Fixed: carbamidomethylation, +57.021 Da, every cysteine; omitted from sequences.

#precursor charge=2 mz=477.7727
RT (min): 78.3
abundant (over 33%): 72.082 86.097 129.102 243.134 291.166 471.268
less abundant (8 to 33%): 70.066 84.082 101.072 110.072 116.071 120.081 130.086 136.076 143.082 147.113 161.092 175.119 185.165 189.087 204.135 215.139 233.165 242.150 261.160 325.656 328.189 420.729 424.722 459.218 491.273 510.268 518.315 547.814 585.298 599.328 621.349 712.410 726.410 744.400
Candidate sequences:
1. LELQPAGAR: confident
Bonds covered: 4 of 8
Precursor neutral mass: 953.531 Da
Order taken from the database: L1-E2, P5-A8
Explained peaks:
m/z 86.097: immonium L/I
m/z 471.268: y5
m/z 243.134: b2
m/z 70.066: immonium P
m/z 215.139: a2
m/z 175.119: y1
m/z 712.410: y7
m/z 599.328: y6
m/z 101.072: immonium Q

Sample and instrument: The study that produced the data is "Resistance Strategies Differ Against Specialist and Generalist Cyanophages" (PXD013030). Protein digestion was performed with trypsin. The spectra come from Q Exactive, and fragmentation was by HCD.